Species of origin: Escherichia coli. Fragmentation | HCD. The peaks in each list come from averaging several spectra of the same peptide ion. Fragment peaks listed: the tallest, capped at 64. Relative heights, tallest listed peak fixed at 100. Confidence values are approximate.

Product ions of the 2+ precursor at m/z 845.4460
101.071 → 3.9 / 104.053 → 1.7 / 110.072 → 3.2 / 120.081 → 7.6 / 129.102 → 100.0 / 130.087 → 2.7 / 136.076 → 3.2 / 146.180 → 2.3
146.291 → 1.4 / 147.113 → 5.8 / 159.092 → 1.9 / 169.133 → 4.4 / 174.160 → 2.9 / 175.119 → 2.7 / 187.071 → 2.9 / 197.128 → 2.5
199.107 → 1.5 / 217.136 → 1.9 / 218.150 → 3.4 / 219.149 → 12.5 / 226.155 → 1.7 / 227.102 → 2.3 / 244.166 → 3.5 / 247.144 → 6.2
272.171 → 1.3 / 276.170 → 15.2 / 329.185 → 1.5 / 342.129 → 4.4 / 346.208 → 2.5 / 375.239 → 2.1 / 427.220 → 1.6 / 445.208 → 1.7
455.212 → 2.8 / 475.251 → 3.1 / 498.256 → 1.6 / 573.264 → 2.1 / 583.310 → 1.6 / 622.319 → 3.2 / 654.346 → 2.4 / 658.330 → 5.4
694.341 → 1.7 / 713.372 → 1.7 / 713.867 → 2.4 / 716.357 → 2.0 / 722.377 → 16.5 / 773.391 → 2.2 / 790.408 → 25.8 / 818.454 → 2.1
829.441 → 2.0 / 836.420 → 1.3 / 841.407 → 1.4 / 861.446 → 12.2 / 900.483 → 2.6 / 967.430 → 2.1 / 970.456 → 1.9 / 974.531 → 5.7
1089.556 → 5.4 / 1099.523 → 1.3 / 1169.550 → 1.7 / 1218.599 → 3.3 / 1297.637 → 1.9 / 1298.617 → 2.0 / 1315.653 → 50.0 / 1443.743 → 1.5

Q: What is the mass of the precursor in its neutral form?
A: With 1.00728 as the proton mass, (m/z − 1.00728) × 2 = 1688.877 Da.

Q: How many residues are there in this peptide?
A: Residue count: 15.

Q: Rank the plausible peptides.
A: VFKPEDIAPAFEQAK, 99%

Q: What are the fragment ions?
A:
147.11,y(1)
218.15,y(2)
346.21,y(3)
475.25,y(4)
622.32,y(5)
790.41,y(7)
861.45,y(8)
974.53,y(9)
1089.56,y(10)
1218.60,y(11)
1315.65,y(12)
658.33,y(12)²⁺
1443.74,y(13)
722.38,y(13)²⁺
247.14,b(2)
375.24,b(3)
716.36,b(6)
829.44,b(7)
900.48,b(8)
129.10,y(1)-H2O
130.09,y(1)-NH3
329.19,y(3)-NH3
1297.64,y(12)-H2O
1298.62,y(12)-NH3
713.37,y(13)-H2O²⁺
713.87,y(13)-NH3²⁺
219.15,a(2)
199.11,int PE-CO
226.16,int KP
227.10,int PE
276.17,int FK
342.13,int PED
445.21,int PAFE
455.21,int PEDI
573.26,int PAFEQ
101.07,Q immonium
120.08,F immonium